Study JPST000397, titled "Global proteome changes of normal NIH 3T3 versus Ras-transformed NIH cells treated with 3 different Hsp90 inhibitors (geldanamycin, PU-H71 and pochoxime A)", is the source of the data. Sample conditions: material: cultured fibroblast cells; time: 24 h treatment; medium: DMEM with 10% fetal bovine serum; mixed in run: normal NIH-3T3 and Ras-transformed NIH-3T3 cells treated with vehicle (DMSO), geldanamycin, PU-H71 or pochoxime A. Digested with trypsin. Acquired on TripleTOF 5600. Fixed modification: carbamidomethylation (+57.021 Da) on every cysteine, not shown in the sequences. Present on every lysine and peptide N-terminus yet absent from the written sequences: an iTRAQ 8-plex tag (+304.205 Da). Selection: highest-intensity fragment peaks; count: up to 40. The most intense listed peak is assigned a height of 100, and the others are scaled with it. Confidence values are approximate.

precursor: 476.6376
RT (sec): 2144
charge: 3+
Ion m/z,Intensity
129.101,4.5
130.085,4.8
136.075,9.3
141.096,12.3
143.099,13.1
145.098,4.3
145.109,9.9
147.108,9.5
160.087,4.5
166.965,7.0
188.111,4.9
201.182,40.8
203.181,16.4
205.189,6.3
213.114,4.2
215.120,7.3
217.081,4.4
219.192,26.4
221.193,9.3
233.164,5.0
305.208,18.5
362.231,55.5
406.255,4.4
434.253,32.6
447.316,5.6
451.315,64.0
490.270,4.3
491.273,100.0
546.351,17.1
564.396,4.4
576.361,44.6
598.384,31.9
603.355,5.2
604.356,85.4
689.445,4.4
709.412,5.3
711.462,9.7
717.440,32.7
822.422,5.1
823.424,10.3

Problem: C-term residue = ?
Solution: The residue is lysine (K).

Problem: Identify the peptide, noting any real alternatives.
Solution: EGIILFK
Assignment confidence: near certain

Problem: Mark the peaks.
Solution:
305.208 whole tag
406.255 a1+
434.253 b1+
451.315 y1+
491.273 b2+
576.361 a3+
598.384 y2+
604.356 b3+
689.445 a4+
711.462 y3+
717.440 b4+